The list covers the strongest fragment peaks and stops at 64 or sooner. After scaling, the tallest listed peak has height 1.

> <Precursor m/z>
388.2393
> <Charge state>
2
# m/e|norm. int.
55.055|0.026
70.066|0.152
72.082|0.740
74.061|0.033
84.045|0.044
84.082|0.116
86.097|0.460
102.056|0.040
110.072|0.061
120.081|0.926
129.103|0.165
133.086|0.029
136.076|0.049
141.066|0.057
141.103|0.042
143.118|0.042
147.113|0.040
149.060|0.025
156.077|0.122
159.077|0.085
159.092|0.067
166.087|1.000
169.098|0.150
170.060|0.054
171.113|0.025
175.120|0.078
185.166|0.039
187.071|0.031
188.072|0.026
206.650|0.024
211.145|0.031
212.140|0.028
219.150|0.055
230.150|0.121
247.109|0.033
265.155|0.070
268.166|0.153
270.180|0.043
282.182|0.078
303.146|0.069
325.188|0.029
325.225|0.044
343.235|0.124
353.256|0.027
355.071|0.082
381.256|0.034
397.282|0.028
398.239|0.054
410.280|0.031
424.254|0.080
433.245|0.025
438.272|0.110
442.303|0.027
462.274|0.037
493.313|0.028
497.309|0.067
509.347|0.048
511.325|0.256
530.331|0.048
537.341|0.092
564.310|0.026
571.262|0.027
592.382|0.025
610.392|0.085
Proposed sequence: TKIPAVF - likely, 80%
Peak identities:
166.087 → y_1
120.081 → Imm-F
72.082 → Imm-V
86.097 → Imm-L/I
511.325 → b_5
268.166 → PAV internal
70.066 → Imm-P
169.098 → PA internal
343.235 → b_3
230.150 → b_2
84.082 → Imm-K-NH3
610.392 → b_6
282.182 → IPA internal
265.155 → y_2
325.225 → b_3-H2O
143.118 → AV-CO internal
141.103 → PA-CO internal
74.061 → a_1
211.145 → IP internal
410.280 → KIPA internal
493.313 → b_5-H2O
212.140 → b_2-H2O
171.113 → AV internal
433.245 → y_4
592.382 → b_6-H2O

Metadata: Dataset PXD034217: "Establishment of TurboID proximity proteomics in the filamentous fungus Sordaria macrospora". The sample is from Sordaria macrospora. Recorded for this sample: material: mycelium; medium: Sordaria Westergaard's medium with 50 nM biotin and 40 mg/L arginine; time: 4 days growth; treatment: biotin boost 10 µM, 30 min; extract: biotin affinity purification (Strep-Tactin). Digestion: trypsin. Mass spectrometer used: Q Exactive HF. The software merged each recognised isotope cluster into one peak at charge 1.